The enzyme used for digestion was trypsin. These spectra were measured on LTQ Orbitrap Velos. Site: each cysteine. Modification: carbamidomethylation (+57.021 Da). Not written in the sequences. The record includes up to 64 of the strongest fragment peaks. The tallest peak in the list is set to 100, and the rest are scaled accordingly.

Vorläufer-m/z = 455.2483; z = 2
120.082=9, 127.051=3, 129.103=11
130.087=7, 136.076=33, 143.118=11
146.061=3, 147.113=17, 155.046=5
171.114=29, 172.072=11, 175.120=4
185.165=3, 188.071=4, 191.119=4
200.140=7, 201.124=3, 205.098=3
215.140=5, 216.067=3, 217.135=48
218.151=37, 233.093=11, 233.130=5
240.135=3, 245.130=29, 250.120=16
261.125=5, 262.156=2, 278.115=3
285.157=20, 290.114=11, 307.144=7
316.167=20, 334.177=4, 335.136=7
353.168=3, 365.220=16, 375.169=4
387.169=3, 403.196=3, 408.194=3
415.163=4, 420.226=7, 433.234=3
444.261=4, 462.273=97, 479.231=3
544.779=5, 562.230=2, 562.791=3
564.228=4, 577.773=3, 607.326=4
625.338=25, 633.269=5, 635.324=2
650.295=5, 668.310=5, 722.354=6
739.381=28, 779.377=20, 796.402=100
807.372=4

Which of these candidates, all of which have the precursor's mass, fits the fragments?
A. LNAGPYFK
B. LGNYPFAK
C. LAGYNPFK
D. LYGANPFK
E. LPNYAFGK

Candidate B. b and y ions with a match: 2 for A, 9 for B, 2 for C, 3 for D and 2 for E.

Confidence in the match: 0.99
Fragment assignments: [(147.113, "y1"), (218.151, "y2"), (365.220, "y3"), (462.273, "y4"), (625.338, "y5"), (739.381, "y6"), (796.402, "y7"), (171.114, "b2"), (285.157, "b3"), (129.103, "y1-H2O"), (130.087, "y1-NH3"), (200.140, "y2-H2O"), (201.124, "y2-NH3"), (444.261, "y4-H2O"), (722.354, "y6-NH3"), (779.377, "y7-NH3"), (143.118, "a2"), (172.072, "int. GN"), (217.135, "int. PF-CO"), (233.130, "int. YP-CO"), (245.130, "int. PF"), (250.120, "int. NY-CO"), (261.125, "int. YP"), (278.115, "int. NY"), (316.167, "int. PFA"), (335.136, "int. GNY"), (375.169, "int. NYP"), (408.194, "int. YPF"), (479.231, "int. YPFA"), (120.082, "immonium F"), (136.076, "immonium Y")]